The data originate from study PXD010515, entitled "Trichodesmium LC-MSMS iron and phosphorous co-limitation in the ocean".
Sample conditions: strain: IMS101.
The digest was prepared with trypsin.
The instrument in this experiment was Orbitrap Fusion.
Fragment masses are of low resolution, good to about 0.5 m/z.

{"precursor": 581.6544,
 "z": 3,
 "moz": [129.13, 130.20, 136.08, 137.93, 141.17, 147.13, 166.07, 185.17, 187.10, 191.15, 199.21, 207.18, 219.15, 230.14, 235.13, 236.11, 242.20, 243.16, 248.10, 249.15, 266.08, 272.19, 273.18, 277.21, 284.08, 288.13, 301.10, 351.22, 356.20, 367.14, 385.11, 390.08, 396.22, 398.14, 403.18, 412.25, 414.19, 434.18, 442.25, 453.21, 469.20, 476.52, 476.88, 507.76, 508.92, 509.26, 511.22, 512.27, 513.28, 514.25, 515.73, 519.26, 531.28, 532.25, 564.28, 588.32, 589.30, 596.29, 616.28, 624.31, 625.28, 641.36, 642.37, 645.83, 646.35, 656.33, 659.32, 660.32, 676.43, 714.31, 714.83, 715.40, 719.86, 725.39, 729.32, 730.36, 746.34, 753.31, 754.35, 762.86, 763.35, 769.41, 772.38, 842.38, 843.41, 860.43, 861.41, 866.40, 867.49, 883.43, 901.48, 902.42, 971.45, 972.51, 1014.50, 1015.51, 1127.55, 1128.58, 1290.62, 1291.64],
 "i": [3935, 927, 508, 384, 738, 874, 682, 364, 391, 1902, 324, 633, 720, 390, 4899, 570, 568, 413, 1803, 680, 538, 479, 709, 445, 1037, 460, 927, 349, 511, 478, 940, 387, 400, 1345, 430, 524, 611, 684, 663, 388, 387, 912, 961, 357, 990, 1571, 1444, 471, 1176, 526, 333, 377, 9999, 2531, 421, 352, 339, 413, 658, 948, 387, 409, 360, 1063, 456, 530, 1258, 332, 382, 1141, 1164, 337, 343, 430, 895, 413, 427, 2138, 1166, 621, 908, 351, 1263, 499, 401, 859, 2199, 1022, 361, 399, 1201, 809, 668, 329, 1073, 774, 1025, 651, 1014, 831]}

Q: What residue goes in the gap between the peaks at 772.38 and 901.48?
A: That is a gap of 129.10, so it matches glutamate (E) (residue mass 129.04).

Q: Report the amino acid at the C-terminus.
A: Lysine, K.

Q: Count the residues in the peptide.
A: Residue count: 15.

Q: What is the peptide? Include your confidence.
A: {"FAPHYLLELKPGETK": "99%"}

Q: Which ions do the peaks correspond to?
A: [(147.13, "y1"), (248.10, "y2"), (434.18, "y4"), (531.28, "y5"), (266.08, "y5²⁺"), (659.32, "y6"), (772.38, "y7"), (901.48, "y8"), (301.10, "y8³⁺"), (1014.50, "y9"), (507.76, "y9²⁺"), (1127.55, "y10"), (564.28, "y10²⁺"), (1290.62, "y11"), (645.83, "y11²⁺"), (714.83, "y12²⁺"), (476.88, "y12³⁺"), (763.35, "y13²⁺"), (509.26, "y13³⁺"), (219.15, "b2"), (453.21, "b4"), (616.28, "b5"), (729.32, "b6"), (842.38, "b7"), (971.45, "b8"), (129.13, "y1-H2O"), (230.14, "y2-H2O"), (513.28, "y5-H2O"), (641.36, "y6-H2O"), (883.43, "y8-H2O"), (191.15, "a2"), (288.13, "a3"), (136.08, "immonium Y"), (532.25, "y5 isotope"), (660.32, "y6 isotope"), (730.36, "b6 isotope"), (902.42, "y8 isotope"), (972.51, "b8 isotope"), (1015.51, "y9 isotope"), (1128.58, "y10 isotope"), (1291.64, "y11 isotope")]

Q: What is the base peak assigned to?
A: m/z 531.28 is labelled y5, which refers to the last 5 residues (PGETK), charge 1+.

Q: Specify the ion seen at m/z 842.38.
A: The peak at m/z 842.38 is the ion b7, which here means the first 7 residues (FAPHYLL), charge 1+.